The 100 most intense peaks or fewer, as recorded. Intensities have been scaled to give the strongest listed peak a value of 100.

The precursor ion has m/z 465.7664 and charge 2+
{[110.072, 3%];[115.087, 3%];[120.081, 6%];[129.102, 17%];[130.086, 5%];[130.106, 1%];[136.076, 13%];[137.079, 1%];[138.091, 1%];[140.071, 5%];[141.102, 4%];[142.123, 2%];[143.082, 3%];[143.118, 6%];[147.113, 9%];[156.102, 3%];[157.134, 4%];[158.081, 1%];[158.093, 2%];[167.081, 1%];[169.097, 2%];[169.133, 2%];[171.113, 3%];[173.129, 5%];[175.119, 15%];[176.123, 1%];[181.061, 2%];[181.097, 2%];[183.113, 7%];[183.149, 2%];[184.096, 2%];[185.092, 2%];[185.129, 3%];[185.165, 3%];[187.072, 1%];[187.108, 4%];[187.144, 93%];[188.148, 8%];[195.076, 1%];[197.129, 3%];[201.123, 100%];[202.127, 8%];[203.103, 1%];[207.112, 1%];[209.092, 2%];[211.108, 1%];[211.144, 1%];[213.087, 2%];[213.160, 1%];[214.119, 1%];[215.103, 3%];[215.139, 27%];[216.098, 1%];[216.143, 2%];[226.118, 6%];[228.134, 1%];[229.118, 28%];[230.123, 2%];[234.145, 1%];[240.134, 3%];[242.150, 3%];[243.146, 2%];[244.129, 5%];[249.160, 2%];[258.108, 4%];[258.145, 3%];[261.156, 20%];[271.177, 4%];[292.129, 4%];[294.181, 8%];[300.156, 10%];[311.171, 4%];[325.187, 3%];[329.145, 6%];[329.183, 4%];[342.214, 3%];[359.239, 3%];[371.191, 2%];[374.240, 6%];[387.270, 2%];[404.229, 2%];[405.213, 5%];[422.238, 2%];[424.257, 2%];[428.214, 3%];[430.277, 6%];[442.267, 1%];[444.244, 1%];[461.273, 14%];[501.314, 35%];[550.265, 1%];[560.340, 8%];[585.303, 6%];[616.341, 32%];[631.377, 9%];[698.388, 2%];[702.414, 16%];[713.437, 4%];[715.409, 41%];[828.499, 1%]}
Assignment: DLAAVSLNK (prob. 0.99)
Modified residues: none | Chemical formula: C40H71N11O14 | Precursor mass error: +0.1 ppm | Backbone bonds with an ion: 7 of 8 | Species: Spodoptera frugiperda | Measured neutral mass: 929.518 Da
Peak labels: 129.10 y1-H2O | 130.09 y1-NH3 | 130.11 y1-H2O M+1 | 147.11 y1 | 201.12 a2 | 202.13 a2 M+1 | 211.11 b2-H2O | 229.12 b2 | 230.12 b2 M+1 | 240.13 int. AVS-H2O | 242.15 int. AAV | 243.15 y2-H2O | 244.13 y2-NH3 | 258.15 int. AVS | 261.16 y2 | 300.16 b3 | 329.18 int. AAVS | 371.19 b4 | 374.24 y3 | 444.24 y4-NH3 | 461.27 y4 | 560.34 y5 | 631.38 y6 | 702.41 y7

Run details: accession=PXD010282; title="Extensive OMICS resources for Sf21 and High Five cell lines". Organisms in this study: Spodoptera frugiperda and Trichoplusia ni. Protein cleavage by trypsin. Fragment peaks have been charge-reduced to 1+ wherever their charge could be determined.